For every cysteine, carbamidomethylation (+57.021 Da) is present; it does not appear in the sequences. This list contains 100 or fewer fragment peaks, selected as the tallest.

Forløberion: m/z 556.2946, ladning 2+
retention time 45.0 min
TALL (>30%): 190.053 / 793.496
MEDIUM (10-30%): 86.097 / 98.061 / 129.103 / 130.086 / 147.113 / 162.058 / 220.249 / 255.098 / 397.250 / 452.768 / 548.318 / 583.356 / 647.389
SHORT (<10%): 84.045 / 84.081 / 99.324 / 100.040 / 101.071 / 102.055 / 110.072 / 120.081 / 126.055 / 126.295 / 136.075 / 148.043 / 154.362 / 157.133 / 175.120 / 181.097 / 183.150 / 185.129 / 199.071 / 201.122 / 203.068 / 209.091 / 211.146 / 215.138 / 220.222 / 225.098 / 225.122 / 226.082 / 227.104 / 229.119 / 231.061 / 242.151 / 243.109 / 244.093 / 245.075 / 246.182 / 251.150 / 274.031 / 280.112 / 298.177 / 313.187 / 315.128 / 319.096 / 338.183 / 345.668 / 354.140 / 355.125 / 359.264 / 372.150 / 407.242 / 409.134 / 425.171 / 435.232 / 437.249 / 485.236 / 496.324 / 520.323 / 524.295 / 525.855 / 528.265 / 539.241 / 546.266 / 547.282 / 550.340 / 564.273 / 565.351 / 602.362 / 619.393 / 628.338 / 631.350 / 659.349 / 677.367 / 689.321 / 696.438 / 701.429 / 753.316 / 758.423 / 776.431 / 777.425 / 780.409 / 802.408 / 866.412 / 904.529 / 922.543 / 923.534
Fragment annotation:
* 147.113 = y1 +K
* 246.182 = y2 +V
* 359.264 = y3 +L
* 496.324 = y4 +H
* 583.356 = y5 +S
* 696.438 = y6 +I
* 793.496 = y7 +P
* 397.250 = y7 2+
* 922.543 = y8 +E
* 190.053 = b1 +[Acetyl]-M[Oxidation]
* 319.096 = b2 +E
* 753.316 = b6
* 866.412 = b7 +L
* 129.103 = y1-H2O
* 130.086 = y1-NH3
* 565.351 = y5-H2O
* 904.529 = y8-H2O
* 452.768 = y8-H2O 2+
* 255.098 = b2-CH4SO
* 689.321 = b6-CH4SO
* 802.408 = b7-CH4SO
* 162.058 = a1
* 524.295 = precursor-CH4SO 2+
* 183.150 = int PI-CO
* 201.122 = int IS
* 209.091 = int EP-H2O
* 211.146 = int PI
* 225.098 = int SH
* 227.104 = int EP
* 251.150 = int HL
* 298.177 = int PIS
* 338.183 = int ISH
* 435.232 = int PISH
* 437.249 = int SHLV
* 548.318 = int PISHL
* 647.389 = int PISHLV
* 84.045 = immonium E-H2O
* 84.081 = immonium K-NH3
* 86.097 = immonium L/I
* 102.055 = immonium E
* 110.072 = immonium H
Rank 1: [Acetyl]-M[Oxidation]EPISHLVK
Certainty: very high
Matched intensity: 69%; Bond coverage: 8 of 8; Taxon: Drosophila melanogaster; Order not fixed by the main ion series: none

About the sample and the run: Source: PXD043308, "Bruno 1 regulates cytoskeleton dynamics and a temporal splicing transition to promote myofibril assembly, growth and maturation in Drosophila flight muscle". Source species: Drosophila melanogaster. Sample details: material: flight muscle. Proteins were proteolysed with trypsin. Instrument: Q Exactive HF (fragmentation by HCD).